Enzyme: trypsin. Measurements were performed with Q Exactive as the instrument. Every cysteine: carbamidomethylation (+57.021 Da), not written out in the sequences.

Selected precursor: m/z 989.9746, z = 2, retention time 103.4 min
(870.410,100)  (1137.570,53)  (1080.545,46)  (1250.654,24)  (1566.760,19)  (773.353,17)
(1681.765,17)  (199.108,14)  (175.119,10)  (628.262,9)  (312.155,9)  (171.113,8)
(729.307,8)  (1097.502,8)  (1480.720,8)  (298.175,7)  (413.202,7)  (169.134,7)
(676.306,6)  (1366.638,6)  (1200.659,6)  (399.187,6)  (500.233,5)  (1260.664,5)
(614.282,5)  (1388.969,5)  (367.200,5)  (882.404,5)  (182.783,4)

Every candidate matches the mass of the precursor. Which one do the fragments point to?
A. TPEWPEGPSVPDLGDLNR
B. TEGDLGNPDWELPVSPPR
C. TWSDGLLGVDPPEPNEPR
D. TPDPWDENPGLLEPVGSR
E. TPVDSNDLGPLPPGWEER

E (TPVDSNDLGPLPPGWEER). The number of matched b and y ions is 2 for A, 1 for B, 1 for C, 2 for D and 15 for E.

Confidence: 99%
Assignments: {"y(1)": 175.119, "y(5)": 676.306, "y(6)": 773.353, "y(7)": 870.410, "y(9)": 1080.545, "y(10)": 1137.570, "y(11)": 1250.654, "y(14)": 1566.760, "y(15)": 1681.765, "b(2)": 199.108, "b(3)": 298.175, "b(4)": 413.202, "b(5)": 500.233, "b(6)": 614.282, "b(7)": 729.307, "y(16)-17^2": 882.404, "a(2)": 171.113, "int PVD": 312.155, "int PVDS": 399.187, "int PVDSND": 628.262}